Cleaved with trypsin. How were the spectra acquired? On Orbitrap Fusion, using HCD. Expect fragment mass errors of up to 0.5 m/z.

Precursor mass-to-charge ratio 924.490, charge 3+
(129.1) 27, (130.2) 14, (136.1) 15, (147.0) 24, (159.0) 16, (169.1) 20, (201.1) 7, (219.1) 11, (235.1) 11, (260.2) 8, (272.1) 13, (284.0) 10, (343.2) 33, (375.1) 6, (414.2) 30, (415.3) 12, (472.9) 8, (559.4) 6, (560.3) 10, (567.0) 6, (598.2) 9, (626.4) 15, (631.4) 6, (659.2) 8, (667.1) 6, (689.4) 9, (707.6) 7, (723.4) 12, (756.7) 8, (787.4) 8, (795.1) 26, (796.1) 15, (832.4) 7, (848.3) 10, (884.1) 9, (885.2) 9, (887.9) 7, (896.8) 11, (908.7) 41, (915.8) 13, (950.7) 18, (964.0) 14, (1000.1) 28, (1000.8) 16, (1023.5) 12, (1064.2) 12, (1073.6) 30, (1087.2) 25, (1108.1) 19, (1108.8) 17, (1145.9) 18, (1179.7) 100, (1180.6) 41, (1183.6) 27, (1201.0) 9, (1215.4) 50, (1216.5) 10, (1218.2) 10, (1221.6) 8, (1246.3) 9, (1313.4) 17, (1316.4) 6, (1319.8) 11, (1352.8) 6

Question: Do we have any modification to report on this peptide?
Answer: None to report.

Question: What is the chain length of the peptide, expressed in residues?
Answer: It contains 26 residues.

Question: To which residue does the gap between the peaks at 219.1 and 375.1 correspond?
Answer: A difference of 156.0 is observed; it matches arginine (R), residue mass 156.1.

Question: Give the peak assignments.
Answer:
ion	m/z
y1-H2O+	129.1
y1+	147.0
b2-H2O+	201.1
b2+	219.1
y3+	343.2
b3+	375.1
y4+	414.2
y6+	626.4
b19+++	667.1
y15++	795.1
y17++	887.9
b18++	950.7
b19++	1000.1
y19++	1000.8
b20++	1073.6
b22++	1179.7
b11+	1183.6
b23++	1215.4
b25++	1313.4

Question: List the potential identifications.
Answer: AFRELPGLIADGRDMGTVVFPDAPVK
How sure: confident

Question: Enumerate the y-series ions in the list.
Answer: y1, y3, y4, y6, y15, y17 and y19.

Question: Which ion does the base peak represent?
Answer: The annotation at m/z 1179.7 is b22++, which stands for the first 22 residues (AFRELPGLIADGRDMGTVVFPD), charge 2+.

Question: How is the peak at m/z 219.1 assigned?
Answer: What appears at m/z 219.1 is b2+, namely the first 2 residues (AF), charge 1+.